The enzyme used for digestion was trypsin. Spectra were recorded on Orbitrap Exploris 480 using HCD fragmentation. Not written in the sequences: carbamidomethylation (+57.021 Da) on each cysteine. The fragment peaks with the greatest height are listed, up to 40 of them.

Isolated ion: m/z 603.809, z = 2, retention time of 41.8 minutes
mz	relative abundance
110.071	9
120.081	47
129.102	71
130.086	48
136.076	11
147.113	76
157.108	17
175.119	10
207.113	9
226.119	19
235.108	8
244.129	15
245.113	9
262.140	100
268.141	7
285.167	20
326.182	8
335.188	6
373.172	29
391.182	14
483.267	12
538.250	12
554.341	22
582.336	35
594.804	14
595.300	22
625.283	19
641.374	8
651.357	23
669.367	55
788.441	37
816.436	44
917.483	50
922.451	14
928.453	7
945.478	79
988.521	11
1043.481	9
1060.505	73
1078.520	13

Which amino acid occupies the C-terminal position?
Lysine [K].

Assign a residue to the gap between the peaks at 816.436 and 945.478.
Taking the difference yields 129.042, in agreement with glutamate (E), residue mass 129.043.

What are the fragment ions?
120.081 -> imm F, 129.102 -> y1-18, 130.086 -> y1-17, 147.113 -> y1, 207.113 -> int. SF-28, 226.119 -> int. QP, 235.108 -> int. SF, 244.129 -> y2-18, 245.113 -> y2-17, 262.140 -> y2, 268.141 -> b2-17, 285.167 -> b2, 326.182 -> b6-18(2+), 335.188 -> b6(2+), 373.172 -> y3-18, 391.182 -> y3, 483.267 -> b4, 538.250 -> y4, 554.341 -> a5, 582.336 -> b5, 594.804 -> prec-18(2+), 595.300 -> prec-17(2+), 625.283 -> y5, 641.374 -> a6, 651.357 -> b6-18, 669.367 -> b6, 788.441 -> a7, 816.436 -> b7, 917.483 -> a8, 922.451 -> y8, 928.453 -> b8-17, 945.478 -> b8, 1043.481 -> b9-17, 1060.505 -> b9

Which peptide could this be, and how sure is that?
1) RQPTVSFEDK: 0.99

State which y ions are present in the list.
y1, y2, y3, y4, y5 and y8.

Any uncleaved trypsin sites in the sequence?
Yes, 1; the enzyme did not cut after R1.

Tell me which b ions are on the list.
b2, b4, b5, b6, b7, b8 and b9.

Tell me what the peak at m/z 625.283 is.
The ion at m/z 625.283 is y5, corresponding to the last 5 residues (SFEDK), charge 1+.